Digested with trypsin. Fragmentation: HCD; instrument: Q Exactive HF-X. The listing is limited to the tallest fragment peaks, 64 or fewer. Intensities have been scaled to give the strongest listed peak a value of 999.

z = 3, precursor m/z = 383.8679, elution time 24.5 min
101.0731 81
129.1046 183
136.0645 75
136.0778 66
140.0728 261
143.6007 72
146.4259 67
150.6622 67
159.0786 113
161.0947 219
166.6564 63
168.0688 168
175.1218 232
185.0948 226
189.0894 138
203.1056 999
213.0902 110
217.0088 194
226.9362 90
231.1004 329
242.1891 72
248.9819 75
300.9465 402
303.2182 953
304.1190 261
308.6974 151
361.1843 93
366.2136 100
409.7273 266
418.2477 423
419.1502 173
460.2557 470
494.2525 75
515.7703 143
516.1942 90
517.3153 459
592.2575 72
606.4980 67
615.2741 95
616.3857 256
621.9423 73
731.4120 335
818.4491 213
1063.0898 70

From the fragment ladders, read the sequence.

With a charge of 3+, the precursor at m/z 383.8679 amounts to 1148.582 Da as a neutral molecule.

From the C-terminus, the y series, with water plus one proton (19.018) as its origin:
y1 175.1218: +156.1040 = R
y2 303.2182: +128.0964 = K
y3 418.2477: +115.0295 = D
y4 517.3153: +99.0676 = V
y5 616.3857: +99.0704 = V
y6 731.4120: +115.0263 = D
y7 818.4491: +87.0371 = S
Last y ion to whole peptide (MH+): 331.14 = an unassigned stretch

So far the sequence reads [331.14 Da]SDVVDKR, with masses in place of the unread parts.

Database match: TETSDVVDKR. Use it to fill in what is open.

331.14 Da is TET, whose residues add up to 331.138.
Whole peptide: calculated 1148.567 Da, measured 1148.582.

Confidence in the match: very strong
Annotated peaks: 175.1218 = y1 | 303.2182 = y2 | 418.2477 = y3 | 517.3153 = y4 | 616.3857 = y5 | 308.6974 = y5^2+ | 731.4120 = y6 | 366.2136 = y6^2+ | 818.4491 = y7 | 409.7273 = y7^2+ | 460.2557 = y8^2+ | 231.1004 = b2 | 143.6007 = y2-NH3^2+ | 515.7703 = y9-H2O^2+ | 213.0902 = b2-H2O | 516.1942 = b5-H2O | 615.2741 = b6-H2O | 203.1056 = a2 | 161.0947 = internal TS-CO | 189.0894 = internal TS | 304.1190 = internal TSD